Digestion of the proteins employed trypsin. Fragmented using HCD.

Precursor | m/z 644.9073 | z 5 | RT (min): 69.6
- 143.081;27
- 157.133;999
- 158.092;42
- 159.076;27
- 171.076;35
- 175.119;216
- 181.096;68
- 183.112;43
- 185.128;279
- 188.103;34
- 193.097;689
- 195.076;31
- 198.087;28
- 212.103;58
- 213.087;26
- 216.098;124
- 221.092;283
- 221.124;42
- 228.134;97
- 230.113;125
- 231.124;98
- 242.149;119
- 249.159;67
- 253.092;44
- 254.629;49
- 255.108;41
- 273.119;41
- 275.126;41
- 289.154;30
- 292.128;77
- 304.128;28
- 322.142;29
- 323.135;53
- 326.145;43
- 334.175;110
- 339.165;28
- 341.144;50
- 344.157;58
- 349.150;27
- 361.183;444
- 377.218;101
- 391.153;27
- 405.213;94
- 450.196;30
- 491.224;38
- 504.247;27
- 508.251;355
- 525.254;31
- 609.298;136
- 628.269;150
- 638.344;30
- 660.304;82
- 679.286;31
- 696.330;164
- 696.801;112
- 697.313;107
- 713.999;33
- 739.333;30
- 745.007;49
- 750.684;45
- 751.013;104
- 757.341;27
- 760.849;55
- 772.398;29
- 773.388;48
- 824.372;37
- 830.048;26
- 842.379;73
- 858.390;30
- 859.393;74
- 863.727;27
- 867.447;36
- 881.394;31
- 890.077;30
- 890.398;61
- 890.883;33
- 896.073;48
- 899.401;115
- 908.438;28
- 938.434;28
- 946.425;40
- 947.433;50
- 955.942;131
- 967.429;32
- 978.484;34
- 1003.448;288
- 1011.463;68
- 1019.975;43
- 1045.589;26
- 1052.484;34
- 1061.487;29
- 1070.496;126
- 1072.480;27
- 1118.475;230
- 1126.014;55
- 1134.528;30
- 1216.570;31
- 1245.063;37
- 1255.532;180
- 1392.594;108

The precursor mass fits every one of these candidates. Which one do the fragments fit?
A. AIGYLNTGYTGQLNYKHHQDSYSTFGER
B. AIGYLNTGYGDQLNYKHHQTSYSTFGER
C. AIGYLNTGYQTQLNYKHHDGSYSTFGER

C: AIGYLNTGYQTQLNYKHHDGSYSTFGER.

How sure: secure, 99%
Fragment ions: y1 +R at 175.119, y3 +GE at 361.183, y3++ at 181.096, y4 +F at 508.251, y4++ at 254.629, y5 +T at 609.298, y6 +S at 696.330, y7 +Y at 859.393, y8 +S at 946.425, y9 +G at 1003.448, y10 +D at 1118.475, y11 +H at 1255.532, y11++ at 628.269, y12 +H at 1392.594, y12++ at 696.801, y13++ +K at 760.849, y14++ +Y at 842.379, y15++ +N at 899.401, y16++ +L at 955.942, y17++ +Q at 1019.975, y18++ +T at 1070.496, y18+++ at 713.999, y19++ +Q at 1134.528, y21+++ +GY at 830.048, y22+++ +T at 863.727, b2 +AI at 185.128, b3 +G at 242.149, b4 +Y at 405.213, y1-NH3 at 158.092, y3-NH3 at 344.157, y4-NH3 at 491.224, y15-H2O++ at 890.398, y15-NH3++ at 890.883, y16-NH3++ at 947.433, y17-NH3++ at 1011.463, y18-H2O++ at 1061.487, y19-NH3++ at 1126.014, b8-H2O at 772.398, b8-NH3 at 773.388, a2 at 157.133, a4 at 377.218, TG internal at 159.076, NT-CO internal at 188.103, GY-CO internal at 193.097, NT-H2O internal at 198.087, QT-H2O internal at 212.103, NT internal at 216.098, GY internal at 221.092, LN internal at 228.134, QT internal at 230.113, HD internal at 253.092, NTG-H2O internal at 255.108, NTG internal at 273.119, HH internal at 275.126, YQ internal at 292.128, TGY-H2O internal at 304.128, TGY internal at 322.142, IGY internal at 334.175, GYQ internal at 349.150, TGYQ internal at 450.196